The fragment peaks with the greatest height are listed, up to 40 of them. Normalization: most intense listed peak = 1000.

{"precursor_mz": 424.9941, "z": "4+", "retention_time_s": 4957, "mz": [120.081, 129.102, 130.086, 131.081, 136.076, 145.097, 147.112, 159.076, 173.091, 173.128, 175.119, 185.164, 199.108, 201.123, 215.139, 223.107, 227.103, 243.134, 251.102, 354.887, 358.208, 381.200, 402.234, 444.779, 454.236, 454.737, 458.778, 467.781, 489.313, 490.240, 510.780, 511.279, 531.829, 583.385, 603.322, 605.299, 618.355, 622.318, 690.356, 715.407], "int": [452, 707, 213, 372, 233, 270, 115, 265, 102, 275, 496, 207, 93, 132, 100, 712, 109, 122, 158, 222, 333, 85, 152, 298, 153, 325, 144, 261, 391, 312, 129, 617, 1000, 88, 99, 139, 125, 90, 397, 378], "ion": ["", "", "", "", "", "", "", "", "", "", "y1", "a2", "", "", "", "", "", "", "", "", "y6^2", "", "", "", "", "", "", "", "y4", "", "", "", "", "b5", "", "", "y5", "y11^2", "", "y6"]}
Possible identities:
1. IVKLEVDANPESVKR, 90%
Precursor error: -2.7 ppm
Intensity explained: 19%
Cleavages seen: 6 of 14
Observed mass: 1695.947 Da

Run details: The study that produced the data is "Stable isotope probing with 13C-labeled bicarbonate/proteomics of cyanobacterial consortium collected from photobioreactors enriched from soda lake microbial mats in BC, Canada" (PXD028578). Sampled organism(s): Phormidium sp. OSCR. Cell pellets lysed in SDT buffer with bead beating and heating; FASP tryptic digestion; nanoLC on 50 cm PepMap C18 column, 260 min gradient, Q Exactive Plus Orbitrap; 13C/12C of peptides by Calis-p. Sample conditions: material: cell pellet; treatment: 13C-bicarbonate (2% 13C); setting: stirred photobioreactor, 16:8 h light:dark. The proteins underwent trypsin digestion. The fragments were produced by HCD.